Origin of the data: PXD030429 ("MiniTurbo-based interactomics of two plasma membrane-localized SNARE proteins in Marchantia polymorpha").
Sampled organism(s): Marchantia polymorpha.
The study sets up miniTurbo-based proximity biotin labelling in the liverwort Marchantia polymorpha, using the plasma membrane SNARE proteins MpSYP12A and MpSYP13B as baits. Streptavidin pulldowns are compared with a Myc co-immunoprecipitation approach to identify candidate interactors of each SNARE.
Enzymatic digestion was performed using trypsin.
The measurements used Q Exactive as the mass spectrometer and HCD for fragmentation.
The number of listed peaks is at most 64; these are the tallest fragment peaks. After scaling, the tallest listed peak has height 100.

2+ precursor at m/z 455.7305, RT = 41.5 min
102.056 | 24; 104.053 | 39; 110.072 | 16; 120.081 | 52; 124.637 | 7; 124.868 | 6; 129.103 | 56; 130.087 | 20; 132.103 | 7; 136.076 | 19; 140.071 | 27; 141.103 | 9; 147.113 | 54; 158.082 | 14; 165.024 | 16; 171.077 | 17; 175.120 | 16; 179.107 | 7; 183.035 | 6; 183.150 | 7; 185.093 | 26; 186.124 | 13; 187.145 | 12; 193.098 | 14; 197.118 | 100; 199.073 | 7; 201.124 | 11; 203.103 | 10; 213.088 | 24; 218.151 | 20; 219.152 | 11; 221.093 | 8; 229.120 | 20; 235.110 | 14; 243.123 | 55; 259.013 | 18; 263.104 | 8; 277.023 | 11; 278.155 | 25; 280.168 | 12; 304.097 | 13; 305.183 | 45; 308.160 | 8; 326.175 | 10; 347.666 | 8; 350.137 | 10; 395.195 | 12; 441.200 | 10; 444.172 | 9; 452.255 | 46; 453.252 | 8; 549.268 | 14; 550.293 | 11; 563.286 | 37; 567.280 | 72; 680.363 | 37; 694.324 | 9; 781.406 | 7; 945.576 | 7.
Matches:
* ETLDFSAK [0.99]
Modified residues: none | Calculated mass: 909.4444 Da | Mass error: +2.3 ppm | Share of listed intensity explained: 43% | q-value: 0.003
Identified fragments:
m/z 102.056: a1
m/z 120.081: Imm-F
m/z 129.103: y1-18
m/z 130.087: y1-17
m/z 147.113: y1
m/z 201.124: y2-17
m/z 203.103: a2
m/z 213.088: b2-18
m/z 218.151: y2
m/z 305.183: y3
m/z 326.175: b3-18
m/z 350.137: DFS internal
m/z 441.200: b4-18
m/z 452.255: y4
m/z 549.268: y5-18
m/z 567.280: y5
m/z 680.363: y6
m/z 781.406: y7